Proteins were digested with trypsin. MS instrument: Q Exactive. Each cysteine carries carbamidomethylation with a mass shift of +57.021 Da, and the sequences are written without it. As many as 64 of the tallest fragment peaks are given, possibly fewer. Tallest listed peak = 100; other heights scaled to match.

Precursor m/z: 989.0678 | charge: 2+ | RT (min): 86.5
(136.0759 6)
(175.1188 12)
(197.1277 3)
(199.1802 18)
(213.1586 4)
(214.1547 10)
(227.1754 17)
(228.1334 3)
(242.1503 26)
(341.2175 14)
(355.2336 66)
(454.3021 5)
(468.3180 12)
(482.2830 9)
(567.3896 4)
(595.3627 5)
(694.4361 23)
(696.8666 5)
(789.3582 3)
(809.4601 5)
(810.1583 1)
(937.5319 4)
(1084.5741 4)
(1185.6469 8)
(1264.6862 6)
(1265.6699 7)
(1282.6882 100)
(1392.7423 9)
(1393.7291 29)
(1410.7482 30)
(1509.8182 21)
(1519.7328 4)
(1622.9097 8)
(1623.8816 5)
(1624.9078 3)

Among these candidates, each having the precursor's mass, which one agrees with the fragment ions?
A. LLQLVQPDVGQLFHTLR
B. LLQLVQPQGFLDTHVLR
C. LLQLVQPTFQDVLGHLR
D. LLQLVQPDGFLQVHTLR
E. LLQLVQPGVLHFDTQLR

Choice C, LLQLVQPTFQDVLGHLR. Series b and y, matched ions: 10 for A, 10 for B, 14 for C, 10 for D and 10 for E.

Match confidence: 99%
Peak annotations:
175.1188	y1
482.2830	y4
595.3627	y5
694.4361	y6
809.4601	y7
1185.6469	y10
1282.6882	y11
1410.7482	y12
1509.8182	y13
1622.9097	y14
227.1754	b2
355.2336	b3
468.3180	b4
567.3896	b5
1264.6862	y11-H2O
1392.7423	y12-H2O
1393.7291	y12-NH3
696.8666	y12-H2O++
199.1802	a2
213.1586	internal-LV
214.1547	internal-LQ-CO
228.1334	internal-VQ
242.1503	internal-LQ
341.2175	internal-QLV
454.3021	internal-LQLV